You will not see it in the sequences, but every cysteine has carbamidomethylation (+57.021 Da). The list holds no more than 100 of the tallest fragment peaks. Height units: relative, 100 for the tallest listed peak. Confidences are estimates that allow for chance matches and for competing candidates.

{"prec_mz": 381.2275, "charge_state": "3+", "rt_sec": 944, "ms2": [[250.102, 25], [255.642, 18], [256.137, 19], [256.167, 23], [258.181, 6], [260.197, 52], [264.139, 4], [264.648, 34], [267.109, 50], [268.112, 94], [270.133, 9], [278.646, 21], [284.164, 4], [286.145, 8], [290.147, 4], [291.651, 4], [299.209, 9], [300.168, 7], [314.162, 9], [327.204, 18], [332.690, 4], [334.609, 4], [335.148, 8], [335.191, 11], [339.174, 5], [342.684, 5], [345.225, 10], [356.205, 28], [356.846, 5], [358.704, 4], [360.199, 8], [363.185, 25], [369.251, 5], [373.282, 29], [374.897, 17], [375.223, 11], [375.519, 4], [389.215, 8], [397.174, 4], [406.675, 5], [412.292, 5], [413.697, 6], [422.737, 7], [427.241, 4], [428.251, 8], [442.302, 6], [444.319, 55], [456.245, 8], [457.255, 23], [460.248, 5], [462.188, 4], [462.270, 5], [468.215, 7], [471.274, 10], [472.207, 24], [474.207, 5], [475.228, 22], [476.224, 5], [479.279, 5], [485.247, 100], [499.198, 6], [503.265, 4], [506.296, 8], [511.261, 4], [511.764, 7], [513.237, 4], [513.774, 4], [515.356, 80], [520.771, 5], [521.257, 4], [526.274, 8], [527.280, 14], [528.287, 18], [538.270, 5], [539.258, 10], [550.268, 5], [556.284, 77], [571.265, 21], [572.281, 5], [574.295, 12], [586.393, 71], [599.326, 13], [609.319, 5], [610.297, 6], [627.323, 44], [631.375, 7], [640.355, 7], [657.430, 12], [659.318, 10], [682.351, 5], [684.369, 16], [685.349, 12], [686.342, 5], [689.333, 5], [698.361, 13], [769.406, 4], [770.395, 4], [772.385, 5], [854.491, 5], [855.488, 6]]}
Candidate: ARQEAAAALLK (near certain)
Formula: C49H88N16O15
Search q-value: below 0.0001
Source protein: Iron compound ABC transporter, periplasmic iron compound-binding protein (MXAN_6000, Q1CZN8)
Protein positions: 230-240
Stretches of unproven order: A1-Q3, L10-K11
Matched peaks: 260.197 is y2, 373.282 is y3, 444.319 is y4, 515.356 is y5, 258.181 is y5^2, 586.393 is y6, 657.430 is y7, 356.205 is b3, 485.247 is b4, 556.284 is b5, 278.646 is b5^2, 627.323 is b6, 314.162 is b6^2, 698.361 is b7, 339.174 is b3-NH3, 538.270 is b5-H2O, 539.258 is b5-NH3, 270.133 is b5-NH3^2, 610.297 is b6-NH3, 457.255 is a4, 528.287 is a5, 599.326 is a6, 375.223 is precursor-H2O^3, 256.167 is internal-AAL, 327.204 is internal-AAAL, 369.251 is internal-AALL
Probable co-eluting peptide: KLSIEVDNAR [z=3] - 360.199 is y3, 442.302 is b4, 475.228 is y4, 574.295 is y5

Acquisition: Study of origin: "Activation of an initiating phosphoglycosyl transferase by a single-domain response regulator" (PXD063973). The sample originates from Myxococcus xanthus DK 1622. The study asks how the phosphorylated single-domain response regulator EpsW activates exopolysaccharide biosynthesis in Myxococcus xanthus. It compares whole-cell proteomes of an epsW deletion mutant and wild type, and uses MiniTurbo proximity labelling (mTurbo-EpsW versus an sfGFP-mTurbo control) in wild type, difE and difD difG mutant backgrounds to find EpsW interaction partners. Conditions of this sample: strain: DK1622 background; material: cells. Digest: trypsin. The measurements used Orbitrap Exploris 480 as the mass spectrometer and HCD for fragmentation.